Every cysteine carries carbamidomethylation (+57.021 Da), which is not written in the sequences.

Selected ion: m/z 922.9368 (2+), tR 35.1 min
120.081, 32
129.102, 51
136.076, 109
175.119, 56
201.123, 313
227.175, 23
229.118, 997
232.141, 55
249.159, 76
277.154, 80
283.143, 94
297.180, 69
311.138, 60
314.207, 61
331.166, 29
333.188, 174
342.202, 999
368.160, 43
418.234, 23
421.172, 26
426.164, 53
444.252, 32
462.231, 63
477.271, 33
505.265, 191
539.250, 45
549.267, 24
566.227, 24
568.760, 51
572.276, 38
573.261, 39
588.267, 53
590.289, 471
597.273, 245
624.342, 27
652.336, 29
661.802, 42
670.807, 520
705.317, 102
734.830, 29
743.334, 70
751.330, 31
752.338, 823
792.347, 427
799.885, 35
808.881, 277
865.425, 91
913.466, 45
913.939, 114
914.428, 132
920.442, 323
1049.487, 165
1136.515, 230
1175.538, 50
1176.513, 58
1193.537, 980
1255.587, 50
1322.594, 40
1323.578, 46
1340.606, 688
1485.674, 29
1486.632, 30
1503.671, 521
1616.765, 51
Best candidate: DLIYFGSEKSDQETGR [99%]
PTMs: none | Matched intensity: 95% | Backbone bonds with an ion: 15 of 15 | Precursor neutral mass: 1843.859 Da | Stretches of unproven order: none
Fragment assignments: y1 at 175.12; y2 at 232.14; y3 at 333.19; y4 at 462.23; y5 at 590.29; y6 at 705.32; y7 at 792.35; y8 at 920.44; y9 at 1049.49; y10 at 1136.52; y10 2+ at 568.76; y11 at 1193.54; y11 2+ at 597.27; y12 at 1340.61; y12 2+ at 670.81; y13 at 1503.67; y13 2+ at 752.34; y14 at 1616.77; y14 2+ at 808.88; y15 2+ at 865.43; b2 at 229.12; b3 at 342.20; b4 at 505.27; b5 at 652.34; b11 at 1255.59; y5-H2O at 572.28; y5-NH3 at 573.26; y11-H2O at 1175.54; y11-NH3 at 1176.51; y11-H2O 2+ at 588.27; y12-H2O at 1322.59; y12-NH3 at 1323.58; y12-H2O 2+ at 661.80; y13-NH3 at 1486.63; y13-H2O 2+ at 743.33; a2 at 201.12; a3 at 314.21; a4 at 477.27; a5 at 624.34; precursor-H2O 2+ at 913.94; precursor-NH3 2+ at 914.43; internal-LI at 227.18; internal-IY-CO at 249.16; internal-IY at 277.15; internal-YF-CO at 283.14; internal-YF at 311.14; internal-YFG at 368.16; internal-FGSE at 421.17; imm(F) at 120.08; imm(Y) at 136.08

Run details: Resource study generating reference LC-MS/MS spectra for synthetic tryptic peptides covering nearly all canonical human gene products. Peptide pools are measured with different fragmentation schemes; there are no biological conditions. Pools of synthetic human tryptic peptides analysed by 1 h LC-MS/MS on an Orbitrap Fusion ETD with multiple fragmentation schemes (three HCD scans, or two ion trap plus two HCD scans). Sample details: run type: standard. Fragmentation method: HCD. Sample: chemically synthesised peptides.